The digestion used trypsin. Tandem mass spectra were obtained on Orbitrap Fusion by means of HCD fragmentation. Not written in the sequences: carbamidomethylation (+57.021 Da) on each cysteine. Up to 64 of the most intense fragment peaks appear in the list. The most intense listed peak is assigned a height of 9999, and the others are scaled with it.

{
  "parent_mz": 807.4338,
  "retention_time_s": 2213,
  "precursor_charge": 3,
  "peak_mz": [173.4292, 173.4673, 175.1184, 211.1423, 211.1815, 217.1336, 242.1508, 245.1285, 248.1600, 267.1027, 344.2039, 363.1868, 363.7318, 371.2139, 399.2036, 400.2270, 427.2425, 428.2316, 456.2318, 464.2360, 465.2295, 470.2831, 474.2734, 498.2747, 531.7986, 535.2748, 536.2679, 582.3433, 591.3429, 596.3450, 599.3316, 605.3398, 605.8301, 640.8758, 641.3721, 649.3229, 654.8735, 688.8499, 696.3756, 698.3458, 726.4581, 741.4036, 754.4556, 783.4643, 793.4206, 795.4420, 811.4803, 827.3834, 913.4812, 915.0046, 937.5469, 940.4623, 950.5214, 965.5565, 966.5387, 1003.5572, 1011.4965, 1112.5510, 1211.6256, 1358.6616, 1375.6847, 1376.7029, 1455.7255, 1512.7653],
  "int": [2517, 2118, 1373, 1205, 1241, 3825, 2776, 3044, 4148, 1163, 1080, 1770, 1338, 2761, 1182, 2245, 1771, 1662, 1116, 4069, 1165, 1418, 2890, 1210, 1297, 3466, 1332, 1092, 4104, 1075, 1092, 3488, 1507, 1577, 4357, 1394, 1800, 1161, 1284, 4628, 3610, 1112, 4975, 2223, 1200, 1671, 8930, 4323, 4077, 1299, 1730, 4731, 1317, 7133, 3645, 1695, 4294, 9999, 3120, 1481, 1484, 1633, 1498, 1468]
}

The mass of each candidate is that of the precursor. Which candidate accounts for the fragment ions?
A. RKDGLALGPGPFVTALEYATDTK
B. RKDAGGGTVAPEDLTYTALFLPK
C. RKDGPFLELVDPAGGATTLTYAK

Answer: A, RKDGLALGPGPFVTALEYATDTK. The b and y ion matches total 21 for A, 2 for B and 2 for C.

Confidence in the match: 0.99
Assigned peaks: 217.13 internal PF-CO; 242.15 internal GLA; 245.13 internal PF; 248.16 y2; 363.19 y3; 399.20 internal PGPF; 400.23 b3; 464.24 y4; 474.27 b10-H2O++; 531.80 b11++; 535.27 y5; 596.35 b12-H2O++; 605.34 b12++; 641.37 b6; 654.87 b13++; 698.35 y6; 726.46 a7; 754.46 b7; 811.48 b8; 827.38 y7; 940.46 y8; 965.56 b10; 1011.50 y9; 1112.55 y10; 1211.63 y11; 1358.66 y12; 1455.73 y13; 1512.77 y14